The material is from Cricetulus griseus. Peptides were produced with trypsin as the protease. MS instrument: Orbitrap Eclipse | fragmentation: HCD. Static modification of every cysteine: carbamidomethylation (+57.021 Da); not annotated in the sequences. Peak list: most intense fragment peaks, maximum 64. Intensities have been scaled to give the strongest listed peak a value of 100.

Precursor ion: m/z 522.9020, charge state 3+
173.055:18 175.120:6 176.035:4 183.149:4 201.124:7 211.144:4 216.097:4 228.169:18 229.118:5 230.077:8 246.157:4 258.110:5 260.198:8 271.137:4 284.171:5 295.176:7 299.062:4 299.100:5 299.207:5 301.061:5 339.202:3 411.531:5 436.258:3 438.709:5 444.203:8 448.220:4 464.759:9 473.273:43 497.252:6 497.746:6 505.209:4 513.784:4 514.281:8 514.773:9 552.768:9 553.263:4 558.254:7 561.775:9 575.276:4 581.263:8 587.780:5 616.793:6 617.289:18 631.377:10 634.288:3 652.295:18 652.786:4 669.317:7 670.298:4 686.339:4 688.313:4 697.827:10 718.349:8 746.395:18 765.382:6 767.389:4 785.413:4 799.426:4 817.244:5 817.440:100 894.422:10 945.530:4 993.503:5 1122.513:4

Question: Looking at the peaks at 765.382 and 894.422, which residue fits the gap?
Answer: Gap 129.040: glutamate (E), residue mass 129.043.

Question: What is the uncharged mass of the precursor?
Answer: Neutral mass: 1565.684 Da; formula: (m/z − 1.00728) × 3.

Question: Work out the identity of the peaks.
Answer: b2 at 173.06, b3 at 230.08, y2 at 284.17, b4-H2O at 299.10, y7-H2O++ at 438.71, y3 at 444.20, y8++ at 497.25, y9-H2O++ at 552.77, y9-NH3++ at 553.26, y9++ at 561.78, y4 at 581.26, y10-H2O++ at 616.79, y10-NH3++ at 617.29, y5 at 652.30, y11++ at 669.32, y12++ at 697.83, y6 at 765.38, y7 at 894.42

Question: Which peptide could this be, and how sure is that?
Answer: DGGSQEVEIAHCHK, probability 0.99
Looks chimeric with: VKADTNGVIK/2 at m/z 522.81, with b2 at 228.17, y2 at 260.20, b3 at 299.21, y6 at 631.38, b8 at 785.41, y8 at 817.44, y9 at 945.53